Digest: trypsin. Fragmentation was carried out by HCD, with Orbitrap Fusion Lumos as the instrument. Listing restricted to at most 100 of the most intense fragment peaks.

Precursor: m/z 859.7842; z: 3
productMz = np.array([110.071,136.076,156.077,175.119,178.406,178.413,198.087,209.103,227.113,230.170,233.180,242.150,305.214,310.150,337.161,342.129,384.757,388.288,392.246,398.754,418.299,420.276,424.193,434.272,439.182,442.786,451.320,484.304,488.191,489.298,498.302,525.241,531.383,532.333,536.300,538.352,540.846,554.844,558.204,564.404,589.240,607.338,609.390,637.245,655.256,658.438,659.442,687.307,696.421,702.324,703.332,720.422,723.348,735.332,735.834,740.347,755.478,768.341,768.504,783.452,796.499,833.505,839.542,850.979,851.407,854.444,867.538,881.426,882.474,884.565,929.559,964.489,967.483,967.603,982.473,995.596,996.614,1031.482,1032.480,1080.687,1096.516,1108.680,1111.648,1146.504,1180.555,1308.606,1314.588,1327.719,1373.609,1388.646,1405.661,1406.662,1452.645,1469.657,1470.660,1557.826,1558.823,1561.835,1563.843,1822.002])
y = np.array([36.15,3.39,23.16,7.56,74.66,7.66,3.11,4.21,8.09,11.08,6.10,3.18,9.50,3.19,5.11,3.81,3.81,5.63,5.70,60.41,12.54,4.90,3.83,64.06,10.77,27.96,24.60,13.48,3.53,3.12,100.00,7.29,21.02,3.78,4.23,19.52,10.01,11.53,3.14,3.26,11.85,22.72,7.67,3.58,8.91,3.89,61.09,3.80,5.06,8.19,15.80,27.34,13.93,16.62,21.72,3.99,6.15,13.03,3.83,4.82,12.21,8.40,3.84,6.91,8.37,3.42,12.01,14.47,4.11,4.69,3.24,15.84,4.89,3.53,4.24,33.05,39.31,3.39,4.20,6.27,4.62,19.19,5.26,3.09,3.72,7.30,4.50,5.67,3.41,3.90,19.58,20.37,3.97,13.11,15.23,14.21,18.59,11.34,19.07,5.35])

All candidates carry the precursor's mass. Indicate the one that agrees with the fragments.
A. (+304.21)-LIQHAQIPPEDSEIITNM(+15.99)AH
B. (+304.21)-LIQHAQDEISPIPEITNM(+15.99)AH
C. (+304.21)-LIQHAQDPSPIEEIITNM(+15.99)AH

A
In terms of matched b and y ions, the counts are 20 for A, 14 for B and 14 for C.

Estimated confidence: confident
Interpreted peaks: 110.071 (imm H) | 156.077 (y1) | 209.103 (y2-H2O) | 227.113 (y2) | 242.150 (int(IQ)) | 305.214 (whole tag) | 310.150 (y3-CH4SO) | 337.161 (int(QHA)) | 342.129 (int(PED)) | 398.754 (b4++) | 418.299 (b1) | 424.193 (y4-CH4SO) | 434.272 (b5++) | 439.182 (int(PPED)) | 488.191 (y4) | 489.298 (b6-H2O++) | 498.302 (b6++) | 525.241 (y5-CH4SO) | 531.383 (b2) | 554.844 (b7++) | 558.204 (int(PEDSE)) | 589.240 (y5) | 655.256 (int(PPEDSE)) | 659.442 (b3) | 702.324 (y6) | 703.332 (y13-CH4SO++) | 735.332 (y13++) | 735.834 (y13++ iso1) | 768.504 (a4) | 796.499 (b4) | 839.542 (a5) | 867.538 (b5) | 967.483 (y9-CH4SO) | 967.603 (a6) | 995.596 (b6) | 1031.482 (y9) | 1032.480 (y9 iso1) | 1080.687 (a7) | 1108.680 (b7) | 1146.504 (y10) | 1308.606 (y12-CH4SO) | 1405.661 (y13-CH4SO) | 1406.662 (y13-CH4SO iso1) | 1469.657 (y13) | 1470.660 (y13 iso1)